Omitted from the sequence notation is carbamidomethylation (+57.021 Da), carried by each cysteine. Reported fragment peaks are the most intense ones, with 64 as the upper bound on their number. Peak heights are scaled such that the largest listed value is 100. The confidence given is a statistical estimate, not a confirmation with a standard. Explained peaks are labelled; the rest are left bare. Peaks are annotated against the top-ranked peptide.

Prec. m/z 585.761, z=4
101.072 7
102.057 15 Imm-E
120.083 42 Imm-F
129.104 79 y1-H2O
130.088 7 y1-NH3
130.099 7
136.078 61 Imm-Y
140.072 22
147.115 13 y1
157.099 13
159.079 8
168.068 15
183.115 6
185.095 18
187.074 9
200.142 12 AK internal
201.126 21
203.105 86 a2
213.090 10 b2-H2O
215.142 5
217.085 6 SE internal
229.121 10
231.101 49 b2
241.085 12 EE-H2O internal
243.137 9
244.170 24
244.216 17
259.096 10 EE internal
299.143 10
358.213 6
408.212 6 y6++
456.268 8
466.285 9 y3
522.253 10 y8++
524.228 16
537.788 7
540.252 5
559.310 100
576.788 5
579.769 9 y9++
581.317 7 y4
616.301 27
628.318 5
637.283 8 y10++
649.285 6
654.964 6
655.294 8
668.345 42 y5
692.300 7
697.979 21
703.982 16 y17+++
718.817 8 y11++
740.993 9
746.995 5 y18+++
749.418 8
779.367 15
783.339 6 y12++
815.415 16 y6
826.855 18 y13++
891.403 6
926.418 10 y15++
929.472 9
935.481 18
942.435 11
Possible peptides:
1. TEEEAKSEYDDNNFSDRYK (confidence 0.99)
Cleavages seen: 14 of 18
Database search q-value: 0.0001
Source protein: ATP-dependent zinc metalloprotease FtsH (ftsH, A0A4R9CGJ7)
Protein positions: 706-724
Protein's organism: Carnobacterium divergens

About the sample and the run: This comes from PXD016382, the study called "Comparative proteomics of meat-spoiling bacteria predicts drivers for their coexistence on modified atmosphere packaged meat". Digestion: trypsin. Instrument: Q Exactive HF-X; fragmentation: HCD.